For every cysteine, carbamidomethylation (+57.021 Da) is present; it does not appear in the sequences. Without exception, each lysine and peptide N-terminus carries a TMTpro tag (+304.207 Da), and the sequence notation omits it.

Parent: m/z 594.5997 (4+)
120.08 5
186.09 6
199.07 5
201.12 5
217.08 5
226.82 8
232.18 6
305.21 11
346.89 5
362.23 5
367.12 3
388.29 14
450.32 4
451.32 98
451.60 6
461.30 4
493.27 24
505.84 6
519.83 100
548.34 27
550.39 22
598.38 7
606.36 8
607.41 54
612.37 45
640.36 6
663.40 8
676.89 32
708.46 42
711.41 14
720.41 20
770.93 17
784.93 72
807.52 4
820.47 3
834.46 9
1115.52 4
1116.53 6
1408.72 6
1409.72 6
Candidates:
* GMLKGQESEVTGVK - 0.99
Mods: only the fixed ones
Molecular formula: C85[13C]21H182N20[15N]6O31S
Precursor error: -0.6 ppm
Backbone bonds with an ion: 13 of 13
Neutral mass: 2374.370 Da
Order not fixed by the main ion series: none
Peaks accounted for: 519.83 b4(2+), 451.32 y1, 784.93 b9(2+), 607.41 y3, 612.37 b6(2+), 708.46 y4, 676.89 b7(2+), 548.34 b5(2+), 493.27 b2, 550.39 y2, 720.41 b8(2+), 711.41 b8-18(2+), 305.21 intact tag, 834.46 b10(2+), 606.36 b3, 186.09 internal-GQ, 201.12 internal-VT, 362.23 b1, 217.08 internal-ES, 199.07 internal-ES-18, 807.52 y5

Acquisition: Proteins were proteolysed with trypsin. Acquired on Orbitrap Fusion Lumos.